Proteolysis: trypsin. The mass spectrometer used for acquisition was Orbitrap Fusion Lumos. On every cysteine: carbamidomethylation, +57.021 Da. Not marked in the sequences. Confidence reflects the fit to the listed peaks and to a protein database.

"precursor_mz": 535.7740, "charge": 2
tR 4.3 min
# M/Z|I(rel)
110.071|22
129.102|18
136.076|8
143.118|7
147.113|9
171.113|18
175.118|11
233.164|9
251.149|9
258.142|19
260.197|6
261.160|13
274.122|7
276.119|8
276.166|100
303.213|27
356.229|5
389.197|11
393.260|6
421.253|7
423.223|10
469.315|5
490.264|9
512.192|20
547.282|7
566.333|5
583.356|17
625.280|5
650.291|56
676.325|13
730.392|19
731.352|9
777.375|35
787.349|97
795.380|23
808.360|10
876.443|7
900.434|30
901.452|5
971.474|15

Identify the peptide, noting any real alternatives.
VALHCVDTR
Confidence: high, 99%
Alternative assignments: none close

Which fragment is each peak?
- 110.071: imm H
- 143.118: a2
- 171.113: b2
- 175.118: y1
- 251.149: internal-LH
- 276.166: y2
- 393.260: a4
- 421.253: b4
- 490.264: y4
- 512.192: internal-HCVD
- 650.291: y5
- 777.375: b7-H2O
- 787.349: y6
- 795.380: b7
- 900.434: y7
- 971.474: y8

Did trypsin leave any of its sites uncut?
No missed sites.

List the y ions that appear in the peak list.
y1, y2, y4, y5, y6, y7 and y8.